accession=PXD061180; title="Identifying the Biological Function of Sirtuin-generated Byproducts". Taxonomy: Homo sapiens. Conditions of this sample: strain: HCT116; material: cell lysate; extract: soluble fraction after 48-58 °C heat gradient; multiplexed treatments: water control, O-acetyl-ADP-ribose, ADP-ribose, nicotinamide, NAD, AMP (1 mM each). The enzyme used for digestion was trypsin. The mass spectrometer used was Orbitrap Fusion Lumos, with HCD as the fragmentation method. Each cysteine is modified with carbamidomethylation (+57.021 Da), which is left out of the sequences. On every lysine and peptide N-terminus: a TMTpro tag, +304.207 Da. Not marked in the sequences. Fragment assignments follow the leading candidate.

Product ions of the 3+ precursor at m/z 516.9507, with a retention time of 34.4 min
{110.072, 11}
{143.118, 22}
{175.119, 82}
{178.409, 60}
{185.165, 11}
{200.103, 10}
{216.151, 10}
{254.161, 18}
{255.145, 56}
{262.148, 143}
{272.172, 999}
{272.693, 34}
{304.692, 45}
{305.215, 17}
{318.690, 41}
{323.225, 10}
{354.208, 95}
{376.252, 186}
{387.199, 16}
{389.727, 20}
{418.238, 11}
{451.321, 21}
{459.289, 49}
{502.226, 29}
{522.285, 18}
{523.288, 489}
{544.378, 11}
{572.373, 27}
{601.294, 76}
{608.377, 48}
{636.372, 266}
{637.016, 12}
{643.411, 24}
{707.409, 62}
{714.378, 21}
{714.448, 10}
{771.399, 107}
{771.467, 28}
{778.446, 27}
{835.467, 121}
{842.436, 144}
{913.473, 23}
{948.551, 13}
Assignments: y1 +R 175.119, y2 +P 272.172, y3 +D 387.199, y4 +D 502.226, y5 +V 601.294, y6 +L 714.378, y7 +G 771.399, y8 +A 842.436, y9 +A 913.473, b1 +A 376.252, b2 +M(ox) 523.288, b3 +I 636.372, b4 +A 707.409, b5 +A 778.446, b6 +G 835.467, b7 +L 948.551, y2-H2O 254.161, y2-NH3 255.145, b2-CH4SO 459.289, b3-CH4SO 572.373, b4-CH4SO 643.411, b5-CH4SO 714.448, b6-CH4SO 771.467, a3 608.377, internal AAG 200.103, cleaved tag 305.215
Match: AM(ox)IAAGLVDDPR
Estimated probability: 99%
Elemental formula: C60[13C]7H114N16[15N]2O21S
Mass error: +0.0 ppm
Explained intensity: 84%
Bonds covered: 11 of 11
Order not shown by the fragments: none